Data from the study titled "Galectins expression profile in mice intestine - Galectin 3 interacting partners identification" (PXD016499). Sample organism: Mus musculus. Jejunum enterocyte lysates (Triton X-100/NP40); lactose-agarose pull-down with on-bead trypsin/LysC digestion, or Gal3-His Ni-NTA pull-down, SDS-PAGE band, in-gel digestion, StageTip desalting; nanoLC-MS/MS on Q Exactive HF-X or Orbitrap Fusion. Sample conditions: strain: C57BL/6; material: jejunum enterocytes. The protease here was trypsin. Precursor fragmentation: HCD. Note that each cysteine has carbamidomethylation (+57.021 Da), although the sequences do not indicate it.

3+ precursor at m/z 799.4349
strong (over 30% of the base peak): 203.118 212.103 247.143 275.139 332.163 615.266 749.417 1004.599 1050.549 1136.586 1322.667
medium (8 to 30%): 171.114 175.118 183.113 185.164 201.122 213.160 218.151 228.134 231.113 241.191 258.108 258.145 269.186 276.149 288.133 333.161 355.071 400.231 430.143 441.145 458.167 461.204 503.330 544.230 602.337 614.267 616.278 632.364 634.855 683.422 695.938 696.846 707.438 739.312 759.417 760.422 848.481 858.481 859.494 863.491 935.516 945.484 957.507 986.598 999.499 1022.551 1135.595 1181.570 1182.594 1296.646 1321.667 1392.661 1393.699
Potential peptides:
  [+42.0106]-ILNKPVPSLPNMDSVFAEAIAK	doubtful
Matched peaks: 201.12 -> y2-NH3+; 218.15 -> y2+; 241.19 -> a2+; 269.19 -> b2+; 458.17 -> internal-PNMD; 696.85 -> y13++; 707.44 -> b6+; 749.42 -> y7+; 848.48 -> y8+; 935.52 -> y9+; 986.60 -> b9-H2O+; 1004.60 -> b9+; 1050.55 -> y10+; 1181.57 -> y11+; 1392.66 -> y13+